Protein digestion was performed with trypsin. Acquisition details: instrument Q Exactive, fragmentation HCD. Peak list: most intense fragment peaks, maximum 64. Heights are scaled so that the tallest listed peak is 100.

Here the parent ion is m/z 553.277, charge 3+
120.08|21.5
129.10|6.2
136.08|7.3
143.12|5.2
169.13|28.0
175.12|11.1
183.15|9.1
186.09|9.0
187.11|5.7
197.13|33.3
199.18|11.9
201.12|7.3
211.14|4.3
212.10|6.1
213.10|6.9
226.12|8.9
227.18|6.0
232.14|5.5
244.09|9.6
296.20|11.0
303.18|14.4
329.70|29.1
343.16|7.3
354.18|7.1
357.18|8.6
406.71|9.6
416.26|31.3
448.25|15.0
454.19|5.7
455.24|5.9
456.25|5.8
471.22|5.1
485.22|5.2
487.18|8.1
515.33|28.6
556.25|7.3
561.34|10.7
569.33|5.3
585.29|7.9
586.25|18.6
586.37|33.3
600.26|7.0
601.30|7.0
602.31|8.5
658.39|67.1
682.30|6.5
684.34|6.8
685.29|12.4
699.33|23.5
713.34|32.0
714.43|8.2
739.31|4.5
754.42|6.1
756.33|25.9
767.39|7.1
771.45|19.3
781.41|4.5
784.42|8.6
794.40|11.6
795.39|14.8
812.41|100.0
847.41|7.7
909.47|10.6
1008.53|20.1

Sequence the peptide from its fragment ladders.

The precursor at m/z 553.277 with charge 3+ has a neutral mass of 1656.809 Da.

y fragments, read from the C-terminus, starting with one water and one proton (19.018):
y1 175.12: +156.10 = R
y2 232.14: +57.02 = G
y3 303.18: +71.04 = A
y4 416.26: +113.08 = L/I
y5 515.33: +99.07 = V
y6 586.37: +71.04 = A
y7 714.43: +128.06 = Q
y8 771.45: +57.02 = G
The whole peptide (MH+) lies 886.37 above the last y ion, matching a gap of unknown composition

The b ions, taken from the N-terminus, build up from a proton (1.007):
b2 212.10: +211.09 = tentatively N + P, order unknown
b4 354.18: +142.08 = tentatively A + A
b5 485.22: +131.04 = M
b6 556.25: +71.03 = A
b7 685.29: +129.04 = E
b8 756.33: +71.04 = A

The complement of y 771.45 lies 131.04 from b 756.33: M

The steps fix [gap 211.09][gap 142.08]MAEAMGQAVLAGR, where a mass stands for residues that they leave open. L stands for leucine or isoleucine, which have the same mass.

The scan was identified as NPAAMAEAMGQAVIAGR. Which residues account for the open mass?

211.09 Da is NP, whose residues add up to 211.096.
142.08 Da is AA, whose residues add up to 142.074.
The whole peptide comes to 1656.808 Da, against 1656.809 measured.

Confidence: 99%
Fragment assignments:
ion	m/z
y1	175.12
y2	232.14
y3	303.18
y4	416.26
y5	515.33
y6	586.37
y7	714.43
y8	771.45
b2	212.10
b4	354.18
b5	485.22
b6	556.25
b7	685.29
b8	756.33
y8-NH3	754.42
b8-NH3	739.31